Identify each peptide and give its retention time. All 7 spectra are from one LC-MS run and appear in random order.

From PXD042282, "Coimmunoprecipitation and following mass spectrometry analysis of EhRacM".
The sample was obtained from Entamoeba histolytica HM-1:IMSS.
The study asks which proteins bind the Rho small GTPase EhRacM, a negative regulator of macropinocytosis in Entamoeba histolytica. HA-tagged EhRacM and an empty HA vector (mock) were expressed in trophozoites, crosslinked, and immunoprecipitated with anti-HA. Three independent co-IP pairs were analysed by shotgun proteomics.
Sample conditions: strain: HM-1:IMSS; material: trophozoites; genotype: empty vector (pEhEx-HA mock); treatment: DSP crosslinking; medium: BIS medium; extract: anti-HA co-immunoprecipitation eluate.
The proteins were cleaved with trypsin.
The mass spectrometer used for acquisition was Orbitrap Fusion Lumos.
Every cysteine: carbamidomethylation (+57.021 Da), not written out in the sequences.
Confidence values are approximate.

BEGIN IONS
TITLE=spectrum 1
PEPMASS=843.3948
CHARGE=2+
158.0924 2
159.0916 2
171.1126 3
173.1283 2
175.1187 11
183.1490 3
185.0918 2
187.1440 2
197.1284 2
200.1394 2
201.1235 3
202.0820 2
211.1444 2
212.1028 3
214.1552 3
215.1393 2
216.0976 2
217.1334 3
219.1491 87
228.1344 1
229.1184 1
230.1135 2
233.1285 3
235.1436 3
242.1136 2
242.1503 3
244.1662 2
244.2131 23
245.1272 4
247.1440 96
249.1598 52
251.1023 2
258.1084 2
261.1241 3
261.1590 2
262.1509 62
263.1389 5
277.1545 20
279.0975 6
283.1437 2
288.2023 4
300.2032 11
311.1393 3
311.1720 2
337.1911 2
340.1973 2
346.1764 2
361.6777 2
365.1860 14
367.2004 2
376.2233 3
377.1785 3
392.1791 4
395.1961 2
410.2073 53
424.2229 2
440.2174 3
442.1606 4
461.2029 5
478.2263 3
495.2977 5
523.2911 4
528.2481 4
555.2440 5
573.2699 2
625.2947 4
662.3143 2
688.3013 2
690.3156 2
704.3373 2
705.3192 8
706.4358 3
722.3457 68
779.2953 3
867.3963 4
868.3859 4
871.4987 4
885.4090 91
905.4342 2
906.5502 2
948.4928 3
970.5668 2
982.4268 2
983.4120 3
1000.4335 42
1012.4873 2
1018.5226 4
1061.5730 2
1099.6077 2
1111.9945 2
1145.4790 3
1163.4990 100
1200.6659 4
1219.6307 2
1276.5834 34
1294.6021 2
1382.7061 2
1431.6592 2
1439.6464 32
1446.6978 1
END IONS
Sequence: FVYIYDYPFTDSR
Match confidence: 0.99
Ion assignments: 175.12 (y1) | 262.15 (y2) | 377.18 (y3) | 478.23 (y4) | 625.29 (y5) | 722.35 (y6) | 361.68 (y6^2) | 885.41 (y7) | 1000.43 (y8) | 1163.50 (y9) | 1276.58 (y10) | 1439.65 (y11) | 247.14 (b2) | 410.21 (b3) | 523.29 (b4) | 158.09 (y1-NH3) | 245.13 (y2-NH3) | 461.20 (y4-NH3) | 704.34 (y6-H2O) | 705.32 (y6-NH3) | 867.40 (y7-H2O) | 868.39 (y7-NH3) | 982.43 (y8-H2O) | 983.41 (y8-NH3) | 1145.48 (y9-H2O) | 219.15 (a2) | 495.30 (a4) | 233.13 (int(YP-CO)) | 235.14 (int(VY-CO)) | 249.16 (int(YI-CO)) | 251.10 (int(YD-CO)) | 261.12 (int(YP)) | 263.14 (int(VY)) | 277.15 (int(YI)) | 279.10 (int(YD)) | 346.18 (int(PFT)) | 376.22 (int(VYI)) | 392.18 (int(IYD)) | 440.22 (int(YIY)) | 442.16 (int(YDY)) | 555.24 (int(YIYD))
Eluted at 75.8 min

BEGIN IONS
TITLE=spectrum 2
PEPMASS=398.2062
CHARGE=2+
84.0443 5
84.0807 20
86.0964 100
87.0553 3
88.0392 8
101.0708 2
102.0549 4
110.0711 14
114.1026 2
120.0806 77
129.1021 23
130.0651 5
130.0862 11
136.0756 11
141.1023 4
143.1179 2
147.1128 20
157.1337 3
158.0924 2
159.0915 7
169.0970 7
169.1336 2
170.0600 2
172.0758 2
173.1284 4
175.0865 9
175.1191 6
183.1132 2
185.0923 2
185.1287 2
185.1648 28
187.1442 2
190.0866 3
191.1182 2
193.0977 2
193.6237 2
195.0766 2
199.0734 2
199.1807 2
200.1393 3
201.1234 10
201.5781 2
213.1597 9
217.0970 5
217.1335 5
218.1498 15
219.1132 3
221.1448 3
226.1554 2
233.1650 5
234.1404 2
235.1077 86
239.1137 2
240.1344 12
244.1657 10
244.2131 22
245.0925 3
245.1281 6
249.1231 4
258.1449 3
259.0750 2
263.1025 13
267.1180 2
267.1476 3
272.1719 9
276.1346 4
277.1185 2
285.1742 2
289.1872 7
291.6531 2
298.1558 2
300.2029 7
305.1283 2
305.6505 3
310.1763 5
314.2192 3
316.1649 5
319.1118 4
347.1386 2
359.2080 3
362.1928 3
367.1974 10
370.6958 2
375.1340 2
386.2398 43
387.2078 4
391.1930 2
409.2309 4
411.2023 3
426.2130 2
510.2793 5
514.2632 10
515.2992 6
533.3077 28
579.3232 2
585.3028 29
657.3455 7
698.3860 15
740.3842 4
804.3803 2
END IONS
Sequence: DFFPAAK
Match confidence: 0.99
Ion assignments: 147.11 (y1) | 218.15 (y2) | 289.19 (y3) | 386.24 (y4) | 193.62 (y4^2) | 533.31 (y5) | 263.10 (b2) | 129.10 (y1-H2O) | 130.09 (y1-NH3) | 200.14 (y2-H2O) | 201.12 (y2-NH3) | 245.09 (b2-H2O) | 88.04 (a1) | 235.11 (a2) | 240.13 (int(PAA)) | 316.16 (int(FPA)) | 84.08 (immonium K-NH3) | 120.08 (immonium F)
Further peaks fit a co-eluting peptide: LFEM[+15.9949]FTHPR/3 at m/z 398.53, with 175.12 (y1) | 272.17 (y2) | 409.23 (y3) | 510.28 (y4) | 657.35 (y5) | 804.38 (y6)
Eluted at 52.1 min

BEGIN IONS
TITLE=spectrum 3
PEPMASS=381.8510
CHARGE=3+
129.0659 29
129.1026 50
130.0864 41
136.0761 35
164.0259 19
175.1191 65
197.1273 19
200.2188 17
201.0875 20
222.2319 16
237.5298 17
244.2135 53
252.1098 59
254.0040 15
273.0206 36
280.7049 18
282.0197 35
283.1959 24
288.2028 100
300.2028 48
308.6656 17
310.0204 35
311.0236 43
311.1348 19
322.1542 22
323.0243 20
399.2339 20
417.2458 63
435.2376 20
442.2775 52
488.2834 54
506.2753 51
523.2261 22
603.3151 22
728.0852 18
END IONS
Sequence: NHTTSDAEIR
Match confidence: 0.99
Ion assignments: 175.12 (y1) | 288.20 (y2) | 417.25 (y3) | 488.28 (y4) | 603.32 (y5) | 252.11 (b2) | 399.23 (y3-H2O) | 523.23 (b5-H2O)
Eluted at 18.3 min

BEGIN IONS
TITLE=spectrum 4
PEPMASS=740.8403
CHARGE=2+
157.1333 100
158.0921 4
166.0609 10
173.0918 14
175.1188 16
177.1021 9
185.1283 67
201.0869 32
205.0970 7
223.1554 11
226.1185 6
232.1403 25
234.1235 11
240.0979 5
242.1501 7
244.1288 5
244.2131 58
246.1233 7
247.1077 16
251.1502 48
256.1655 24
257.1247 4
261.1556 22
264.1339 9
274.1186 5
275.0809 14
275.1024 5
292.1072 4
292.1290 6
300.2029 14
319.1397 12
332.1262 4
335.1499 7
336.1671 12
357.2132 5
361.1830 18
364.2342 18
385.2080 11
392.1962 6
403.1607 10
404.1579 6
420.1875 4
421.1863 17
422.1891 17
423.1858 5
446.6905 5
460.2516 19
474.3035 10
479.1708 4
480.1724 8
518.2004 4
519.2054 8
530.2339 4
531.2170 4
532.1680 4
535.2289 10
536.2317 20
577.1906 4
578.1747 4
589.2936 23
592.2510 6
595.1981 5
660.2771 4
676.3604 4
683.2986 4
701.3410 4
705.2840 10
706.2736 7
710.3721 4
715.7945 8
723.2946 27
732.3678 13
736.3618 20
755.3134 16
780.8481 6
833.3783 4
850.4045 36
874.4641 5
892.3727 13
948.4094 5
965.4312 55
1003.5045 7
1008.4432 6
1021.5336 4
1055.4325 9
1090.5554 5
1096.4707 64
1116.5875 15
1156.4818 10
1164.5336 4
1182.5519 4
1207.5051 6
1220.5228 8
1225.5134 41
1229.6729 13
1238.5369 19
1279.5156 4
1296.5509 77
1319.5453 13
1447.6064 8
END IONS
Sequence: AIAEMDNFEVEGR
Match confidence: 0.99
Ion assignments: 175.12 (y1) | 232.14 (y2) | 361.18 (y3) | 460.25 (y4) | 589.29 (y5) | 736.36 (y6) | 850.40 (y7) | 965.43 (y8) | 1096.47 (y9) | 1225.51 (y10) | 1296.55 (y11) | 185.13 (b2) | 256.17 (b3) | 385.21 (b4) | 158.09 (y1-NH3) | 833.38 (y7-NH3) | 948.41 (y8-NH3) | 1207.51 (y10-H2O) | 1279.52 (y11-NH3) | 157.13 (a2) | 357.21 (a4) | 173.09 (int(AE-CO)) | 201.09 (int(AE)) | 332.13 (int(AEM))
Further peaks fit a co-eluting peptide: QYQQIIQYTYHYQECR/3 at m/z 741.01, with 292.13 (b2) | 335.15 (y2) | 420.19 (b3) | 592.25 (y4) | 755.31 (y5) | 892.37 (y6) | 1055.43 (y7) | 1156.48 (y8) | 1319.55 (y9) | 1447.61 (y10)
Eluted at 58.8 min

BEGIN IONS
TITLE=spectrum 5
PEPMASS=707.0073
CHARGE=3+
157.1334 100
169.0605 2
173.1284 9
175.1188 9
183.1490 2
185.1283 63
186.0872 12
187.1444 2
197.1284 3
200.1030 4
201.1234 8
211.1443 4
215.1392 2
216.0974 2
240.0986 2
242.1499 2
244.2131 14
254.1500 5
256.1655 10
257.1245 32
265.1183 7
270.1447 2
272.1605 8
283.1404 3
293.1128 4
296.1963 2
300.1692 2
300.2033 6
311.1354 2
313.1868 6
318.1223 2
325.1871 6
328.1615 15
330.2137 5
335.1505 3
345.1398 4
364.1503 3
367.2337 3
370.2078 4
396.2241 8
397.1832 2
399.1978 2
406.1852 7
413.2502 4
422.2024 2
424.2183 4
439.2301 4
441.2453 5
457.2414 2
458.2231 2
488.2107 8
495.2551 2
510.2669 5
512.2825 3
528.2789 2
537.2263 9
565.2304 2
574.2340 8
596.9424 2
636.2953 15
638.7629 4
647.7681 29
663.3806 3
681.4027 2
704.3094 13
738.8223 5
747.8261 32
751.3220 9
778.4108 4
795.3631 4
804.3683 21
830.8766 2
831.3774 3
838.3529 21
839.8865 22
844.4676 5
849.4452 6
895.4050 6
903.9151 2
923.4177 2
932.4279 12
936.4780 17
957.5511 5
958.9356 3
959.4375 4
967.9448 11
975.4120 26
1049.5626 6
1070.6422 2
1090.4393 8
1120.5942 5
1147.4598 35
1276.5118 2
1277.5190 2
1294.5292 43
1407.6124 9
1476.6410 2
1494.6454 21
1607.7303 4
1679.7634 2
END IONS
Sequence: ALAGQALSIFGDHSDVMACR
Match confidence: 0.99
Ion assignments: 175.12 (y1) | 335.15 (y2) | 406.19 (y3) | 537.23 (y4) | 636.30 (y5) | 751.32 (y6) | 838.35 (y7) | 975.41 (y8) | 488.21 (y8^2) | 1090.44 (y9) | 1147.46 (y10) | 574.23 (y10^2) | 1294.53 (y11) | 647.77 (y11^2) | 1407.61 (y12) | 704.31 (y12^2) | 1494.65 (y13) | 747.83 (y13^2) | 1607.73 (y14) | 804.37 (y14^2) | 839.89 (y15^2) | 903.92 (y16^2) | 932.43 (y17^2) | 967.94 (y18^2) | 185.13 (b2) | 256.17 (b3) | 313.19 (b4) | 441.25 (b5) | 512.28 (b6) | 318.12 (y2-NH3) | 565.23 (y10-H2O^2) | 1276.51 (y11-H2O) | 638.76 (y11-H2O^2) | 1476.64 (y13-H2O) | 738.82 (y13-H2O^2) | 795.36 (y14-H2O^2) | 830.88 (y15-H2O^2) | 831.38 (y15-NH3^2) | 895.41 (y16-NH3^2) | 923.42 (y17-H2O^2) | 958.94 (y18-H2O^2) | 959.44 (y18-NH3^2) | 424.22 (b5-NH3) | 495.26 (b6-NH3) | 157.13 (a2) | 413.25 (a5) | 173.13 (int(LS-CO)) | 186.09 (int(GQ)) | 200.10 (int(QA)) | 201.12 (int(LS)) | 242.15 (int(LAG)) | 254.15 (int(ALS-H2O)) | 257.12 (int(AGQ)) | 272.16 (int(ALS)) | 328.16 (int(AGQA)) | 370.21 (int(LAGQ)) | 1277.52 (y11-H2O M+1)
Eluted at 70.7 min

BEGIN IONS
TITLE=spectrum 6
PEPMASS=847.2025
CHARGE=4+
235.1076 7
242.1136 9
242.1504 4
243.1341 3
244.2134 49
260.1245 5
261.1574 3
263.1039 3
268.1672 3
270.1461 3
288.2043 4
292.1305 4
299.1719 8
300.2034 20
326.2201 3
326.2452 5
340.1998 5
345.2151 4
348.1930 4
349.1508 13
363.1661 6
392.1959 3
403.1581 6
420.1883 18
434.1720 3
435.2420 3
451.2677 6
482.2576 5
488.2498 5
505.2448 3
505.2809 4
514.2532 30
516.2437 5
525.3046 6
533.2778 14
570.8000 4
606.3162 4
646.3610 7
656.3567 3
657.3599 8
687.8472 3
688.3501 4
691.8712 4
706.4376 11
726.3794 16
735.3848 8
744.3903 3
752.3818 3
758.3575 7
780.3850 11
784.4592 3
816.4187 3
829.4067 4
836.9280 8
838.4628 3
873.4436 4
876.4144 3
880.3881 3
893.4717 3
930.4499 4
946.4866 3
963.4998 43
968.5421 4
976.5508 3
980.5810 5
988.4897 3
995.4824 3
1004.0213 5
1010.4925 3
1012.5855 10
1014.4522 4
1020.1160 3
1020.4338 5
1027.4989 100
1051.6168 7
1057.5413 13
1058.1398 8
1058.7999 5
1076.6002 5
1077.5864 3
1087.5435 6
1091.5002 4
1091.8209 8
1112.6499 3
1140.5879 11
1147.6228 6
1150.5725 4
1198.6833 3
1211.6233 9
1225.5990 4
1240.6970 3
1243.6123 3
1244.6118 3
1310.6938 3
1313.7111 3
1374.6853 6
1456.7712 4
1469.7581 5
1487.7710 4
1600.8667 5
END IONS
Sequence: LLVDTNKPVAFDSSLIIGQYAIPTAGHEM[+15.9949]LR
Match confidence: 0.99
Ion assignments: 288.20 (y2) | 435.24 (y3) | 758.36 (y6) | 829.41 (y7) | 930.45 (y8) | 1027.50 (y9) | 514.25 (y9^2) | 1140.59 (y10) | 570.80 (y10^2) | 1211.62 (y11) | 606.32 (y11^2) | 1374.69 (y12) | 687.85 (y12^2) | 780.39 (y14^2) | 836.93 (y15^2) | 893.47 (y16^2) | 326.25 (b3) | 656.36 (b6) | 784.46 (b7) | 980.58 (b9) | 1051.62 (b10) | 1198.68 (b11) | 1313.71 (b12) | 657.36 (b12^2) | 1487.77 (b14) | 744.39 (b14^2) | 1600.87 (b15) | 963.50 (y9-CH4SO) | 482.26 (y9-CH4SO^2) | 505.24 (y9-H2O^2) | 1147.62 (y11-CH4SO) | 1310.69 (y12-CH4SO) | 691.87 (b13-H2O^2) | 1469.76 (b14-H2O) | 735.38 (b14-H2O^2) | 268.17 (int(PVA)) | 270.15 (int(PTA)) | 299.17 (int(IGQ)) | 340.20 (int(NKP)) | 348.19 (int(YAI)) | 349.15 (int(GQY)) | 363.17 (int(QYA)) | 420.19 (int(GQYA)) | 688.35 (y12^2 M+1)
Eluted at 77.5 min

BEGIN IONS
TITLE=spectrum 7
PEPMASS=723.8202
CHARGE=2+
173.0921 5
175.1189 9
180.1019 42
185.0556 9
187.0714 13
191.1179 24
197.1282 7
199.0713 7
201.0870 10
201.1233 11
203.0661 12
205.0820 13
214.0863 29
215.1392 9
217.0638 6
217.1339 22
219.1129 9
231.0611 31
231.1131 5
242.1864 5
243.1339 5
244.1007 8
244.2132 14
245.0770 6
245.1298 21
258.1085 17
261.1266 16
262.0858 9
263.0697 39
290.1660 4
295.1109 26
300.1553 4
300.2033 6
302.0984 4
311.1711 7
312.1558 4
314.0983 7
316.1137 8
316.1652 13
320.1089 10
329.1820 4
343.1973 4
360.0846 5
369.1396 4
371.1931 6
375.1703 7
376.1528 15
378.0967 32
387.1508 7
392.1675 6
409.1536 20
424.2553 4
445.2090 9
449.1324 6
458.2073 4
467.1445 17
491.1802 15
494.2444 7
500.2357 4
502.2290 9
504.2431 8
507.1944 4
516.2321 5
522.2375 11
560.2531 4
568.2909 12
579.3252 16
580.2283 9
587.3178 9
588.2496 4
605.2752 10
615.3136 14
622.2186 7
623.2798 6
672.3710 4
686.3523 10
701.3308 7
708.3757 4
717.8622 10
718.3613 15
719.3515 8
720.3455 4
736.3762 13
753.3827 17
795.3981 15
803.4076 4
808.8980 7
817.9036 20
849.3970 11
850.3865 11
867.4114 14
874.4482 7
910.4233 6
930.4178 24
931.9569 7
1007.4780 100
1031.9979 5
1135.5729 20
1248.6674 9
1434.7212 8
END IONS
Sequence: FM[+15.9949]NLTLMLM[+15.9949]DDA
Match confidence: 0.99
Ion assignments: 205.08 (y2) | 320.11 (y3) | 467.14 (y4) | 580.23 (y5) | 295.11 (b2) | 409.15 (b3) | 522.24 (b4) | 623.28 (b5) | 736.38 (b6) | 867.41 (b7) | 187.07 (y2-H2O) | 302.10 (y3-H2O) | 449.13 (y4-H2O) | 516.23 (y5-CH4SO) | 231.11 (b2-CH4SO) | 605.28 (b5-H2O) | 672.37 (b6-CH4SO) | 718.36 (b6-H2O) | 803.41 (b7-CH4SO) | 849.40 (b7-H2O) | 850.39 (b7-NH3) | 494.24 (a4) | 708.38 (a6)
Further peaks fit a co-eluting peptide: AFPFAEGLAEDIEAGEIKPDTDFKER/4 at m/z 724.61, with 175.12 (y1) | 219.11 (b2) | 316.17 (b3) | 579.33 (y4) | 795.40 (y6) | 910.42 (y7) | 1007.48 (y8) | 1135.57 (y9) | 1434.72 (y12)
Eluted at 80.0 min